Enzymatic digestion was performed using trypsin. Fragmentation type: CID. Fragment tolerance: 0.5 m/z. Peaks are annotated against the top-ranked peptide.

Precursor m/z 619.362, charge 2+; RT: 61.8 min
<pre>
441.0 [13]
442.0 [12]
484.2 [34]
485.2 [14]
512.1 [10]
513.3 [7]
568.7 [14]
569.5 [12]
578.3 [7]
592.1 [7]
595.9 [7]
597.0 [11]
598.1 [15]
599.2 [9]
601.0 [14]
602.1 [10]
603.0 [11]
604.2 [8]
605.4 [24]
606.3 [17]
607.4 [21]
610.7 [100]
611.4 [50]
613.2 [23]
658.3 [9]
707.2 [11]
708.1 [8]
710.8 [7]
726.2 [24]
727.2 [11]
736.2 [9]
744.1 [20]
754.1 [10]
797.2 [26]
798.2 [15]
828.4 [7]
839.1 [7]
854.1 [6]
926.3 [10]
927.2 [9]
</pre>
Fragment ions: b4 441.0, y4 484.2, y4 isotope 485.2, b5 512.1, y10++ 568.7, y5 613.2, y6 726.2, y6 isotope 727.2, b7-H2O 736.2, b7 754.1, y7 797.2, y7 isotope 798.2, y8 926.3
Candidate sequences:
1) TPLEALEPVLR	confident, 99%
Modified residues: none | Share of listed intensity explained: 34% | Bond coverage: 6 of 10 | Order not shown by the fragments: P2-L3, P8-R11